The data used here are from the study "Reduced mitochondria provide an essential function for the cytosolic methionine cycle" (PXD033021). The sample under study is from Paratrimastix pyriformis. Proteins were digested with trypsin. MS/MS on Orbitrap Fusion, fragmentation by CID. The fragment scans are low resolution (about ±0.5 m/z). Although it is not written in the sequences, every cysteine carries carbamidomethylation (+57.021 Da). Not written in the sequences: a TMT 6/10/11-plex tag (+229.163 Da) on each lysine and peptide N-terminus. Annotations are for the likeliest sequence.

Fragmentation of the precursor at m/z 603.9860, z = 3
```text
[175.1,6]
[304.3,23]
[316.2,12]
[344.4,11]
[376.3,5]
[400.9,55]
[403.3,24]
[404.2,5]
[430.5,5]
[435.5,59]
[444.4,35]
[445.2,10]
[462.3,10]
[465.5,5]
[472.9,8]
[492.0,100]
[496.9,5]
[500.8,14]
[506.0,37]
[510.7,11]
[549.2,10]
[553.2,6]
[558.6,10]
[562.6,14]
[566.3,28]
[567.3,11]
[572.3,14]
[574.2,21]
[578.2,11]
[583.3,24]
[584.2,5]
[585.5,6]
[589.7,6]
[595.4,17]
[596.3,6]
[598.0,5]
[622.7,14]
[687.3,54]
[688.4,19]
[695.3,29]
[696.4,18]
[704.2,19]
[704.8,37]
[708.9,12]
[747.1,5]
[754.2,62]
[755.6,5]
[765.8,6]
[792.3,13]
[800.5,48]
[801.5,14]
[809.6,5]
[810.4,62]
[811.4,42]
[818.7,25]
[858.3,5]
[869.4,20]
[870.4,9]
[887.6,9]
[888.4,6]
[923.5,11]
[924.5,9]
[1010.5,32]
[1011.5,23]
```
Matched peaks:
175.1 → y1
304.3 → y2
400.9 → b6^2
403.3 → y3
404.2 → y3 iso1
435.5 → b7-H2O^2
444.4 → b7^2
462.3 → y7^2
492.0 → b8-H2O^2
496.9 → y8-H2O^2
500.8 → b8^2
506.0 → y8^2
549.2 → y4-NH3 or b9-H2O^2
558.6 → b9^2
562.6 → y9^2
566.3 → y4
567.3 → y4 iso1
598.0 → parent-H2O^3
622.7 → b10^2
687.3 → b5
688.4 → b5 iso1
695.3 → y5
704.8 → b11^2
754.2 → b12^2
792.3 → y6-H2O
800.5 → b6
801.5 → b6 iso1
809.6 → b13-H2O^2
810.4 → y6
818.7 → b13^2
887.6 → b7
888.4 → b7 iso1
923.5 → y7
924.5 → y7 iso1
1010.5 → y8
1011.5 → y8 iso1
Possible identities:
1) SAGELISLDQ[+0.9840]YVER	almost certain
Modifications: deamidation on Q10; Formula: C76[13C]4H129N18[15N]O28; Monoisotopic mass: 1808.9359 Da; Error: +0.1 ppm; Intensity explained: 74%; Backbone bonds with an ion: 9 of 13; Organism: Paratrimastix pyriformis; Precursor neutral mass: 1808.936 Da